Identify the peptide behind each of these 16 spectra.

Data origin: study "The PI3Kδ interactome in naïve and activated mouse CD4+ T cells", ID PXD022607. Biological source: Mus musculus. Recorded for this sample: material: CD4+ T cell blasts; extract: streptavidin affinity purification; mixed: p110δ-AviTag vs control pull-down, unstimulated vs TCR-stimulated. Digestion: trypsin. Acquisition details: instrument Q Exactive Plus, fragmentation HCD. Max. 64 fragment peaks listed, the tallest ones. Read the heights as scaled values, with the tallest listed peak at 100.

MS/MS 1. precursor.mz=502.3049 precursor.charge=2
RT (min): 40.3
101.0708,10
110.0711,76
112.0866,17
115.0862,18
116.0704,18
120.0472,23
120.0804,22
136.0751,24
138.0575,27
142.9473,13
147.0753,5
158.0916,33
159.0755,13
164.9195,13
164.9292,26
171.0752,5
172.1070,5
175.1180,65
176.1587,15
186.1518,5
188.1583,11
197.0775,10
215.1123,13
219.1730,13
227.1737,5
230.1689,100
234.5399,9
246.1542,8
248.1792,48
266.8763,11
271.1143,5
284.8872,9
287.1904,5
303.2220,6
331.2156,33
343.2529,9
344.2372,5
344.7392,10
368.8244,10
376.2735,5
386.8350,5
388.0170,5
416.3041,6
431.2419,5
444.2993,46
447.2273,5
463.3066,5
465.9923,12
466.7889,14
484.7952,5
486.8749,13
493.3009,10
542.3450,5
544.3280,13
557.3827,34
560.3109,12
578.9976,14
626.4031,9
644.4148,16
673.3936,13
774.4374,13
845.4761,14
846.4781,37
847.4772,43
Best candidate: (tmt)-TLLSQGR 0.99
Ion assignments: 230.1689 (intact tag); 175.1180 (y1); 444.2993 (b2); 557.3827 (b3); 158.0916 (y1-NH3); 331.2156 (b1); 112.0866 (Imm-R-NH3); 644.4148 (b4); 673.3936 (y6); 215.1123 (y2-NH3); 560.3109 (y5); 493.3009 (precursor-H2O²⁺); 101.0708 (Imm-Q); 626.4031 (b4-H2O); 303.2220 (a1); 416.3041 (a2); 447.2273 (y4)

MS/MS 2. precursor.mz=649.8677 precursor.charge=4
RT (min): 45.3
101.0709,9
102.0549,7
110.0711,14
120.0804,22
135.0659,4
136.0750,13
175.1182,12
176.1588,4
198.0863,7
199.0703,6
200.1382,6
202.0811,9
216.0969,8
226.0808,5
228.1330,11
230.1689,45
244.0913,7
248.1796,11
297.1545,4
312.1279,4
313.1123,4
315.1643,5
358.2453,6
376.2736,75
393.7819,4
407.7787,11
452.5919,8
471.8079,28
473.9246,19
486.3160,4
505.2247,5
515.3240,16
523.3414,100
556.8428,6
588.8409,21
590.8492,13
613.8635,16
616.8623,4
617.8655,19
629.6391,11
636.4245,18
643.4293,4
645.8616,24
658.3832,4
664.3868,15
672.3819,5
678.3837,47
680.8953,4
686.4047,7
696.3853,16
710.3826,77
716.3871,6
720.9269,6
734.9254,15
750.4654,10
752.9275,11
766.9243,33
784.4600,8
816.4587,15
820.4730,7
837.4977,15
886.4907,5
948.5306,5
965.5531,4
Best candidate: (tmt)-QK(tmt)VQSM(ox)NEIVQSNLFK(tmt) 0.90
Ion assignments: 523.3414 (y2); 710.3826 (b8²⁺); 376.2736 (y1); 230.1689 (intact tag); 766.9243 (b9²⁺); 471.8079 (b4²⁺); 645.8616 (b7²⁺); 120.0804 (Imm-F); 588.8409 (b6²⁺); 636.4245 (y3); 515.3240 (b5²⁺); 837.4977 (y5); 816.4587 (b10²⁺); 407.7787 (b3²⁺); 228.1330 (int(VQ)); 750.4654 (y4); 101.0709 (Imm-Q); 202.0811 (int(SN)); 216.0969 (int(QS)); 244.0913 (int(NE)); 102.0549 (Imm-E); 820.4730 (y5-NH3); 198.0863 (int(QS-H2O)); 200.1382 (int(VQ-CO)); 358.2453 (b2²⁺); 948.5306 (y6-NH3); 315.1643 (int(VQS)); 226.0808 (int(NE-H2O)); 965.5531 (y6); 297.1545 (int(VQS-H2O))

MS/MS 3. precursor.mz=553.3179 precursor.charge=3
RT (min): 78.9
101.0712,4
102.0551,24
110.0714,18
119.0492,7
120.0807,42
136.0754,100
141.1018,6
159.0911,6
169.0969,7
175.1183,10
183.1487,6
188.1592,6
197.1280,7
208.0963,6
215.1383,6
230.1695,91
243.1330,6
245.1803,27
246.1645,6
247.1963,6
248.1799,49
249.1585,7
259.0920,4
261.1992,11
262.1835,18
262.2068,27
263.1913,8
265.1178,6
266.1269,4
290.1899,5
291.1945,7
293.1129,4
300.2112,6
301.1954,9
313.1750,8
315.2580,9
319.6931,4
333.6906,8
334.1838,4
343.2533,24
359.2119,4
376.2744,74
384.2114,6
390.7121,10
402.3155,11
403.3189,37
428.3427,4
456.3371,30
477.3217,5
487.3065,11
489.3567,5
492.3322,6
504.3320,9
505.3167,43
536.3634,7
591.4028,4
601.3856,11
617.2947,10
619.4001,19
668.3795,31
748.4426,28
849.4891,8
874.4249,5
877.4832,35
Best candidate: (tmt)-LLYEELYEK(tmt) 0.99
Ion assignments: 136.0754 (Imm-Y); 230.1695 (intact tag); 376.2744 (y1); 505.3167 (y2); 877.4832 (b5); 668.3795 (y3); 456.3371 (b2); 748.4426 (b4); 102.0551 (Imm-E); 343.2533 (b1); 619.4001 (b3); 487.3065 (y2-H2O); 601.3856 (b3-H2O); 315.2580 (a1); 849.4891 (a5); 265.1178 (int(YE-CO)); 243.1330 (int(EL)); 215.1383 (int(EL-CO)); 591.4028 (a3); 428.3427 (a2); 259.0920 (int(EE)); 293.1129 (int(YE))

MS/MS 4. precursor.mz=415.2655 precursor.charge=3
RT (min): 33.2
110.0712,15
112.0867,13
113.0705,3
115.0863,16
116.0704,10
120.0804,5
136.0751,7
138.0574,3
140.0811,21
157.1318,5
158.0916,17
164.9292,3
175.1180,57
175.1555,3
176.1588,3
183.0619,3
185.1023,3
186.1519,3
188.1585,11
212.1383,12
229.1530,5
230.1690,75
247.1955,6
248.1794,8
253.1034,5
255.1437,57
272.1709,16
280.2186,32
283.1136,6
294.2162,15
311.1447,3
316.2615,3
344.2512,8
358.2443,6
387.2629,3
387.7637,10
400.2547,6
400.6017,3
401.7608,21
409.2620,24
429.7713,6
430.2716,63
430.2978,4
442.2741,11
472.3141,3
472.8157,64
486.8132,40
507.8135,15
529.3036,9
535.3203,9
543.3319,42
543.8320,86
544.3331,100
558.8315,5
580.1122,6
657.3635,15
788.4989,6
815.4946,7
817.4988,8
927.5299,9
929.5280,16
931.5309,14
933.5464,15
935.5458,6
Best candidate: (tmt)-K(tmt)QSGLPR 0.99
Ion assignments: 230.1690 (intact tag); 430.2716 (b4²⁺); 255.1437 (y2-NH3); 175.1180 (y1); 486.8132 (b5²⁺); 409.2620 (precursor-H2O³⁺); 401.7608 (b3²⁺); 158.0916 (y1-NH3); 272.1709 (y2); 294.2162 (b1²⁺); 657.3635 (y6); 112.0867 (Imm-R-NH3); 442.2741 (y4); 529.3036 (y5); 358.2443 (b2²⁺)

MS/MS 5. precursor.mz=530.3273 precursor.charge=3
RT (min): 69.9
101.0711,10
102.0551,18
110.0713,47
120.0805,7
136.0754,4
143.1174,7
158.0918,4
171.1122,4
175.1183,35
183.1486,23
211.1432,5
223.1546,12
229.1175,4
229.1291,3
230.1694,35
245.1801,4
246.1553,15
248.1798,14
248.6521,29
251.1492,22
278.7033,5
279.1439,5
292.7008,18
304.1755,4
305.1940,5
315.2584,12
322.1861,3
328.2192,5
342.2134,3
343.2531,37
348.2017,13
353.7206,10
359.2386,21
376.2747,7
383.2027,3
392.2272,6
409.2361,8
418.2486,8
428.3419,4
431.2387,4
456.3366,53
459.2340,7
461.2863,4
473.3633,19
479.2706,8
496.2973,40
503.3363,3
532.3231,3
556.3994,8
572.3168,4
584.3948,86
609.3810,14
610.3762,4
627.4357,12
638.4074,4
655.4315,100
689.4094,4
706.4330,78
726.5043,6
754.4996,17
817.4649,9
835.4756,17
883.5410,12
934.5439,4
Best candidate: (tmt)-LLQAVEPIHLAR 0.99
Ion assignments: 655.4315 (b4); 584.3948 (b3); 706.4330 (y6); 456.3366 (b2); 110.0713 (Imm-H); 496.2973 (y4); 343.2531 (b1); 230.1694 (intact tag); 175.1183 (y1); 248.6521 (y4²⁺); 183.1486 (int(PI-CO)); 251.1492 (int(IH)); 359.2386 (y3); 102.0551 (Imm-E); 754.4996 (b5); 835.4756 (y7); 246.1553 (y2); 609.3810 (y5); 348.2017 (int(PIH)); 627.4357 (a4); 883.5410 (b6); 315.2584 (a1); 223.1546 (int(IH-CO)); 353.7206 (y6²⁺); 101.0711 (Imm-Q); 817.4649 (y7-H2O); 409.2361 (y7-H2O²⁺); 479.2706 (y4-NH3); 556.3994 (a3); 143.1174 (int(AV-CO)); 726.5043 (a5); 211.1432 (int(PI)); 305.1940 (y5²⁺); 934.5439 (y8); 428.3419 (a2); 158.0918 (y1-NH3); 689.4094 (y6-NH3); 171.1122 (int(AV)); 638.4074 (b4-NH3); 461.2863 (int(PIHL)); 229.1175 (int(VE)); 342.2134 (y3-NH3); 229.1291 (y2-NH3); 532.3231 (int(PIHLA)); 322.1861 (int(HLA))

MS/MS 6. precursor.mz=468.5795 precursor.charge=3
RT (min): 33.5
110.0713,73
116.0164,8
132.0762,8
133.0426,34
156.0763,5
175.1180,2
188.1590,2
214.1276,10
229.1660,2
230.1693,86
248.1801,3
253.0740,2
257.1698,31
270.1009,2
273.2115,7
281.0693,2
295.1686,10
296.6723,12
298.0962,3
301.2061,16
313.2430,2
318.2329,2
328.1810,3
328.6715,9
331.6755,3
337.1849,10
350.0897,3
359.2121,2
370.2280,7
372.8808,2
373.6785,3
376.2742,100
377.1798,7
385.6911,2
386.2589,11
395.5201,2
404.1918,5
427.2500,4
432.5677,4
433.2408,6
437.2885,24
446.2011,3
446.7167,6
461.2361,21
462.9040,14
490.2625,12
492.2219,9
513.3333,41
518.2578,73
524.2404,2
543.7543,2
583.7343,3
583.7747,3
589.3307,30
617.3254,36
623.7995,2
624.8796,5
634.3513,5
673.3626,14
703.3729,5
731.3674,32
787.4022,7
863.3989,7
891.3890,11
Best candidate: (tmt)-AC(cam)GVNC(cam)HK(tmt) 0.99
Ion assignments: 376.2742 (y1); 230.1693 (intact tag); 110.0713 (Imm-H); 518.2578 (b3); 513.3333 (y2); 617.3254 (b4); 133.0426 (Imm-C(cam)); 731.3674 (b5); 257.1698 (y2²⁺); 589.3307 (a4); 461.2361 (b2); 301.2061 (b1); 462.9040 (precursor-NH3³⁺); 673.3626 (y3); 490.2625 (a3); 337.1849 (y3²⁺); 328.6715 (y3-NH3²⁺); 273.2115 (a1); 787.4022 (y4); 433.2408 (a2); 703.3729 (a5); 298.0962 (int(C(cam)H)); 543.7543 (y7-NH3²⁺); 270.1009 (int(C(cam)H-CO)); 385.6911 (y4-NH3²⁺)

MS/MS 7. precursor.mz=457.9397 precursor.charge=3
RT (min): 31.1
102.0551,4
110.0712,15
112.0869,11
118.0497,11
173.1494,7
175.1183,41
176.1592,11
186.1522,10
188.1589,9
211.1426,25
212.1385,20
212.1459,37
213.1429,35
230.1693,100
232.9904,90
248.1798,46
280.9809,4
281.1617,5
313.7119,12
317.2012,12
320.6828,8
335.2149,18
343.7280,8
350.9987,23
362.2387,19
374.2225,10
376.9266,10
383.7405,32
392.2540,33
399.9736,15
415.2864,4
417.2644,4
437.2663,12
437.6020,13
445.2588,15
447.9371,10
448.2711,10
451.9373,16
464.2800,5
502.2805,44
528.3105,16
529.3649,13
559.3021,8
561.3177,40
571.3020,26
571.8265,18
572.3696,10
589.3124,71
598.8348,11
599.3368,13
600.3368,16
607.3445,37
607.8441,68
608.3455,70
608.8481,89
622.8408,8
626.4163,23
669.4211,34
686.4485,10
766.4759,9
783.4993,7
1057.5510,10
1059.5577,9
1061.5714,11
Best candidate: (tmt)-SGAGSPPGK(tmt)R 0.99
Ion assignments: 230.1693 (intact tag); 589.3124 (b5); 502.2805 (b4); 175.1183 (y1); 561.3177 (a5); 669.4211 (y4-NH3); 392.2540 (y5²⁺); 383.7405 (y5-NH3²⁺); 571.3020 (b5-H2O); 335.2149 (y4-NH3²⁺); 451.9373 (precursor-H2O³⁺); 528.3105 (y9²⁺); 445.2588 (b3); 317.2012 (b1); 112.0869 (Imm-R-NH3); 686.4485 (y4); 572.3696 (y3-NH3); 374.2225 (b2); 766.4759 (y5-NH3); 343.7280 (y4²⁺); 783.4993 (y5); 464.2800 (y7²⁺); 417.2644 (a3)

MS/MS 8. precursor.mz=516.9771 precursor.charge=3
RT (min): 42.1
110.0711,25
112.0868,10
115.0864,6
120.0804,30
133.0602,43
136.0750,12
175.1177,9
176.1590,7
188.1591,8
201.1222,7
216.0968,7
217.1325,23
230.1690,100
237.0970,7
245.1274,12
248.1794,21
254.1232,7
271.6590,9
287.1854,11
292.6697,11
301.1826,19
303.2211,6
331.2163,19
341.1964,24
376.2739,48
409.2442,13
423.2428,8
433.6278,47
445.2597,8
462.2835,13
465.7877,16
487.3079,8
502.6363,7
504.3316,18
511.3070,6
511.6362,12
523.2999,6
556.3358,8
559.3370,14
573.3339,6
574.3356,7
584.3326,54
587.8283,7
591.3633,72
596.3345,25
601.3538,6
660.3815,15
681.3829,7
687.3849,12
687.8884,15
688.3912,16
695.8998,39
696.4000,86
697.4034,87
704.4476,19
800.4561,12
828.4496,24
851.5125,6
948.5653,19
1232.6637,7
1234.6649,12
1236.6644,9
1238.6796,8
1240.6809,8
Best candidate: (tmt)-TNRPFISQK(tmt) 0.99
Ion assignments: 230.1690 (intact tag); 591.3633 (y3); 584.3326 (b3-NH3); 376.2739 (y1); 120.0804 (Imm-F); 828.4496 (b5-NH3); 341.1964 (b4-NH3²⁺); 301.1826 (b3²⁺); 704.4476 (y4); 948.5653 (y6); 331.2163 (b1); 504.3316 (y2); 292.6697 (b3-NH3²⁺); 112.0868 (Imm-R-NH3); 423.2428 (b5²⁺); 445.2597 (b2); 487.3079 (y2-NH3); 574.3356 (y3-NH3); 681.3829 (b4-NH3); 523.2999 (b7²⁺); 511.3070 (precursor-NH3³⁺); 601.3538 (b3); 303.2211 (a1); 851.5125 (y5)

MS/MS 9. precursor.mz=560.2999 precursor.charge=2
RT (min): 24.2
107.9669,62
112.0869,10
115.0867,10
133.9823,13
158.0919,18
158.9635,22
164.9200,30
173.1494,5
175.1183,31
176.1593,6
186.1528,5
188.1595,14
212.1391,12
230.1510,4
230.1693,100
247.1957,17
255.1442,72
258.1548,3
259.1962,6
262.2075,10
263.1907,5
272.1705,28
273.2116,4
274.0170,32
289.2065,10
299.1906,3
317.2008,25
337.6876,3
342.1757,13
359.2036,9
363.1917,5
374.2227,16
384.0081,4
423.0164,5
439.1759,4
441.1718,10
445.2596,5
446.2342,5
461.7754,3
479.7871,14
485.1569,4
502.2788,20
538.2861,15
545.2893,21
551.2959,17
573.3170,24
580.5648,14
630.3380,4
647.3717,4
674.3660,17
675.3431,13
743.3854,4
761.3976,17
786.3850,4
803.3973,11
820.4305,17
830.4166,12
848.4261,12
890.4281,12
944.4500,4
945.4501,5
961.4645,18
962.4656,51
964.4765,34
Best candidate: (tmt)-SQGATSSPR 0.99
Ion assignments: 230.1693 (intact tag); 255.1442 (y2-NH3); 175.1183 (y1); 272.1705 (y2); 317.2008 (b1); 573.3170 (b4); 502.2788 (b3); 158.0919 (y1-NH3); 761.3976 (b6); 551.2959 (precursor-H2O²⁺); 820.4305 (a7); 674.3660 (b5); 675.3431 (y7); 342.1757 (y3-NH3); 848.4261 (b7); 830.4166 (b7-H2O); 803.3973 (y8); 289.2065 (a1); 112.0869 (Imm-R-NH3); 359.2036 (y3); 445.2596 (b2); 446.2342 (y4); 743.3854 (b6-H2O)

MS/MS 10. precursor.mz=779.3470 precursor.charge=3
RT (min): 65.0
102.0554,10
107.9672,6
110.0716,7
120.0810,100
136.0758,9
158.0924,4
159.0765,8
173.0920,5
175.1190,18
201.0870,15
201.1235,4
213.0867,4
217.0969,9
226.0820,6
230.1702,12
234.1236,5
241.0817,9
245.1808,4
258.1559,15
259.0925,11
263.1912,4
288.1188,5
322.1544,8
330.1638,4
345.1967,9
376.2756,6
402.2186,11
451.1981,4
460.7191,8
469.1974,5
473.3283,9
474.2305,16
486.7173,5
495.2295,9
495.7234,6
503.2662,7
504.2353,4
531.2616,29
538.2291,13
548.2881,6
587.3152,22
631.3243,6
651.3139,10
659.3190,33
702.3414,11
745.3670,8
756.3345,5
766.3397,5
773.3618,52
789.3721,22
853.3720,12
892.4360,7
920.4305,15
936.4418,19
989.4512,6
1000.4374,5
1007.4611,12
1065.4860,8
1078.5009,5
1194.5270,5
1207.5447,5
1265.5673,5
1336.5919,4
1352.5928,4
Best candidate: (tmt)-DGEQNFSAEEFSDISEM(ox)R 0.90
Ion assignments: 120.0810 (Imm-F); 773.3618 (b5); 659.3190 (b4); 531.2616 (b3); 587.3152 (y5-CH4SO); 789.3721 (y7-CH4SO); 936.4418 (y8-CH4SO); 175.1190 (y1); 474.2305 (y4-CH4SO); 258.1559 (y2-CH4SO); 201.0870 (int(AE)); 920.4305 (b6); 538.2291 (y4); 853.3720 (y7); 230.1702 (intact tag); 1007.4611 (b7); 702.3414 (y6-CH4SO); 259.0925 (int(EE)); 402.2186 (b2); 102.0554 (Imm-E); 651.3139 (y5); 217.0969 (y3-H2O²⁺); 241.0817 (int(EE-H2O)); 345.1967 (b1); 745.3670 (a5); 159.0765 (int(SA)); 322.1544 (y2); 1065.4860 (y9-CH4SO); 892.4360 (a6); 503.2662 (a3); 989.4512 (b7-H2O); 631.3243 (a4); 1078.5009 (b8); 1000.4374 (y8); 1265.5673 (y11-CH4SO); 288.1188 (int(SAE)); 766.3397 (y6); 756.3345 (b5-NH3); 1194.5270 (y10-CH4SO); 1207.5447 (b9); 173.0920 (int(AE-CO)); 330.1638 (int(ISE)); 1352.5928 (y12-CH4SO); 158.0924 (y1-NH3); 451.1981 (y3); 201.1235 (int(IS)); 1336.5919 (b10)

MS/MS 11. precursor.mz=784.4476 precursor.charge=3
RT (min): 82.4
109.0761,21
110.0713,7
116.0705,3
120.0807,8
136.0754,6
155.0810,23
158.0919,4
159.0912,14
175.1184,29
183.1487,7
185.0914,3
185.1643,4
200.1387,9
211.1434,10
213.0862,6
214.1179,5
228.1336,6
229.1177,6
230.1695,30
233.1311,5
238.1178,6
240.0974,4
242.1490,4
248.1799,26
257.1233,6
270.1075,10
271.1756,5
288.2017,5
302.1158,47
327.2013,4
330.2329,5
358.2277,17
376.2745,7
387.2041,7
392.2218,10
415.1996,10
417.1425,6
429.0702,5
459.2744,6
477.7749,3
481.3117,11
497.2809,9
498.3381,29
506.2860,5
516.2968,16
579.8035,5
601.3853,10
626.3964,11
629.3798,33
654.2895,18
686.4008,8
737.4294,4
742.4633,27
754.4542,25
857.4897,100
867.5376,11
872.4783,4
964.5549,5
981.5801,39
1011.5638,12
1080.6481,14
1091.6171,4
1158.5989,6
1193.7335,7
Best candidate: (tmt)-QTGLLDPGM(ox)LVNIQQPLIR 0.99
Ion assignments: 857.4897 (b6); 302.1158 (int(PGM(ox))); 981.5801 (y8); 629.3798 (b4); 230.1695 (intact tag); 498.3381 (y4); 175.1184 (y1); 742.4633 (b5); 754.4542 (y6); 155.0810 (int(PG)); 358.2277 (b1); 516.2968 (b3); 1080.6481 (y9); 1011.5638 (b8); 626.3964 (y5); 867.5376 (y7); 481.3117 (y4-NH3); 415.1996 (int(PGM(ox)L)); 270.1075 (int(DPG)); 601.3853 (a4); 211.1434 (int(PL)); 200.1387 (int(NI-CO)); 183.1487 (int(PL-CO)); 1193.7335 (y10); 228.1336 (int(NI)); 229.1177 (int(LD)); 417.1425 (int(DPGM(ox))); 213.0862 (int(DP)); 459.2744 (b2); 257.1233 (int(QQ)); 1158.5989 (b9); 214.1179 (int(VN)); 288.2017 (y2); 330.2329 (a1); 271.1756 (y2-NH3); 964.5549 (y8-NH3); 327.2013 (int(LVN)); 158.0919 (y1-NH3); 242.1490 (int(IQ)); 737.4294 (y6-NH3); 185.0914 (int(DP-CO))

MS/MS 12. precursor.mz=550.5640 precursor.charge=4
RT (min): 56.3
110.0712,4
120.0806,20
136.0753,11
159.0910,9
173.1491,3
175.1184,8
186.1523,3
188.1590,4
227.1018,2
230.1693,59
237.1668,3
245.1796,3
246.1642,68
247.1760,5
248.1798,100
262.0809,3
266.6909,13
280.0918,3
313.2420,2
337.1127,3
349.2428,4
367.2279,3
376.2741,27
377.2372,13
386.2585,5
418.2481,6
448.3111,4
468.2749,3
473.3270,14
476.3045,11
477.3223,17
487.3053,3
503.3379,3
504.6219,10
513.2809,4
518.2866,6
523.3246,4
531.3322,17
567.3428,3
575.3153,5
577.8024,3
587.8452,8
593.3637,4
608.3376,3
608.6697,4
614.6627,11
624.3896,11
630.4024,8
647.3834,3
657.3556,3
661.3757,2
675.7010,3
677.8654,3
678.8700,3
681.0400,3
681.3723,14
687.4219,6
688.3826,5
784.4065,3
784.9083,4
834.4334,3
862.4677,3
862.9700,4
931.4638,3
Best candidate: (tmt)-FVPDK(tmt)EFSGSDRK(tmt) 0.99
Ion assignments: 230.1693 (intact tag); 376.2741 (y1); 120.0806 (Imm-F); 377.2372 (b1); 266.6909 (y2²⁺); 476.3045 (b2); 504.6219 (y9³⁺); 587.8452 (b6²⁺); 688.3826 (b4); 575.3153 (y11³⁺); 513.2809 (y7²⁺); 862.9700 (y11²⁺ M+1); 523.3246 (b5²⁺); 608.6697 (y12³⁺ M+1); 448.3111 (a2); 349.2428 (a1); 862.4677 (y11²⁺); 834.4334 (b11²⁺); 608.3376 (y12³⁺); 577.8024 (y8²⁺); 661.3757 (b7²⁺)

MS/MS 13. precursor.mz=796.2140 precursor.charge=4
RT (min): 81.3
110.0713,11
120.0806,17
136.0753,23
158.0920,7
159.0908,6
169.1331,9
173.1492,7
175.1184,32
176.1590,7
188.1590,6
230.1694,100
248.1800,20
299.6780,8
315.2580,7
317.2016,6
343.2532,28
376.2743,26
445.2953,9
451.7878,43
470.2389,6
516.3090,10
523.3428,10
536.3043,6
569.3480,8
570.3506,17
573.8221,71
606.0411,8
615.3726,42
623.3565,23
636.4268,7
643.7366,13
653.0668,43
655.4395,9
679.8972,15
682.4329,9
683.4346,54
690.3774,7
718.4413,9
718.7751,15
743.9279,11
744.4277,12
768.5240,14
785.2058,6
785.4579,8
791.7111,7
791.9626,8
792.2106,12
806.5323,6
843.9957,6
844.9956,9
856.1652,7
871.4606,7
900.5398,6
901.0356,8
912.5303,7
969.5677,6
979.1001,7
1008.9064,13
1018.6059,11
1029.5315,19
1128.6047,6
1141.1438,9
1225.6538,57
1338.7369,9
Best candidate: (tmt)-SLK(tmt)DEDVLQK(tmt)LPVGTTATLYFR 0.99
Ion assignments: 230.1694 (intact tag); 573.8221 (b6²⁺); 1225.6538 (y11); 653.0668 (b11³⁺); 451.7878 (b4²⁺); 615.3726 (b10³⁺); 175.1184 (y1); 623.3565 (b7²⁺); 136.0753 (Imm-Y); 1029.5315 (y9); 120.0806 (Imm-F); 679.8972 (b8²⁺); 718.7751 (b13³⁺ M+1); 744.4277 (b9²⁺ M+1); 792.2106 (precursor-NH3⁴⁺ M+1); 743.9279 (b9²⁺); 1018.6059 (y16²⁺); 516.3090 (b5²⁺); 718.4413 (b13³⁺); 1338.7369 (y12); 791.9626 (precursor-NH3⁴⁺); 979.1001 (b11²⁺); 912.5303 (y14²⁺); 871.4606 (y7); 791.7111 (precursor-H2O⁴⁺); 158.0920 (y1-NH3); 317.2016 (b1); 1128.6047 (y10)

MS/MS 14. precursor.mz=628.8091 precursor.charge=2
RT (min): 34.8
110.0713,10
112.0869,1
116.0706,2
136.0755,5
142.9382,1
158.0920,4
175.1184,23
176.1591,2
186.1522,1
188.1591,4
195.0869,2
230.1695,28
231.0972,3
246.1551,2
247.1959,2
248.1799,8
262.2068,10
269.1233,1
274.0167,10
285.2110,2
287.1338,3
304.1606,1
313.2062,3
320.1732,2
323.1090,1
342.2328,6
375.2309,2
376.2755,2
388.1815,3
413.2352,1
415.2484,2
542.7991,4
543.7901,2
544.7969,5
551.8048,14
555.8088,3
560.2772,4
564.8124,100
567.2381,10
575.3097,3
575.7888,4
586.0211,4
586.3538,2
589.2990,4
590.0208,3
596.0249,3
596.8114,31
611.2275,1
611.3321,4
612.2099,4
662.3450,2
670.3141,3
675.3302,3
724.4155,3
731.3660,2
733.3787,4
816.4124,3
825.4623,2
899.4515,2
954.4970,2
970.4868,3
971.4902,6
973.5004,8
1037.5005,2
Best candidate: (tmt)-M(ox)M(ox)ASGLTER 0.90
Ion assignments: 596.8114 (precursor-CH4SO²⁺); 230.1695 (intact tag); 175.1184 (y1); 733.3787 (y7); 158.0920 (y1-NH3); 575.3097 (y5); 388.1815 (y3-NH3); 287.1338 (y2-NH3); 675.3302 (b5-CH4SO); 662.3450 (y6); 112.0869 (Imm-R-NH3); 304.1606 (y2)

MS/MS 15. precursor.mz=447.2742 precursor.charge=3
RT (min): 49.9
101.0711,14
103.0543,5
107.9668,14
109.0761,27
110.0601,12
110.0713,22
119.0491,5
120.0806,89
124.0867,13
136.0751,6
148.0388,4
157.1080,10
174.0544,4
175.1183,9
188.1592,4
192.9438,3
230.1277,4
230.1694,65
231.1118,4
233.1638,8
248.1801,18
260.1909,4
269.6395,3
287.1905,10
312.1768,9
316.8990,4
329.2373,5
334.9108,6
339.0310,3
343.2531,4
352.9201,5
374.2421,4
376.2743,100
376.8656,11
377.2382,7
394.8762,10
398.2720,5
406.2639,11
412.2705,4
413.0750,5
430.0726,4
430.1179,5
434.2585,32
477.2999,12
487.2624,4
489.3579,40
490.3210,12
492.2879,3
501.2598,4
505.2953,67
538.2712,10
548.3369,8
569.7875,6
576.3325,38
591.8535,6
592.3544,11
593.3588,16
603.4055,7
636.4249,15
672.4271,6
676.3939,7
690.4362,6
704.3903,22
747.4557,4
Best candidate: (tmt)-GFAAQFIK(tmt) 0.99
Ion assignments: 376.2743 (y1); 120.0806 (Imm-F); 505.2953 (b3); 230.1694 (intact tag); 489.3579 (y2); 576.3325 (b4); 434.2585 (b2); 704.3903 (b5); 636.4249 (y3); 101.0711 (Imm-Q); 477.2999 (a3); 406.2639 (a2); 287.1905 (b1); 548.3369 (a4); 676.3939 (a5); 747.4557 (y4-NH3)

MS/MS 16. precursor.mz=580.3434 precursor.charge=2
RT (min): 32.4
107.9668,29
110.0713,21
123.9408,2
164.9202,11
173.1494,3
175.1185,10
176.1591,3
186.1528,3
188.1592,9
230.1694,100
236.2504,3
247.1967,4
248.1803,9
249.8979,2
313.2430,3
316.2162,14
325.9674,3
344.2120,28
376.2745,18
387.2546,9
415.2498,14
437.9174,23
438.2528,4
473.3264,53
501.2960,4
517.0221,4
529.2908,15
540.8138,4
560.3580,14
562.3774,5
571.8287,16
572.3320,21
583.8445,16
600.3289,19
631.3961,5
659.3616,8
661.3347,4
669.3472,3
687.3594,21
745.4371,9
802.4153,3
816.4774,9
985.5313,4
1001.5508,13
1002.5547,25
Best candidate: (tmt)-NANASPK(tmt) 0.99
Ion assignments: 230.1694 (intact tag); 473.3264 (y2); 344.2120 (b1); 687.3594 (b5); 572.3320 (a4); 600.3289 (b4); 376.2745 (y1); 571.8287 (precursor-NH3²⁺); 529.2908 (b3); 560.3580 (y3); 415.2498 (b2); 316.2162 (a1); 816.4774 (y6); 387.2546 (a2); 745.4371 (y5); 659.3616 (a5); 631.3961 (y4); 501.2960 (a3); 669.3472 (b5-H2O)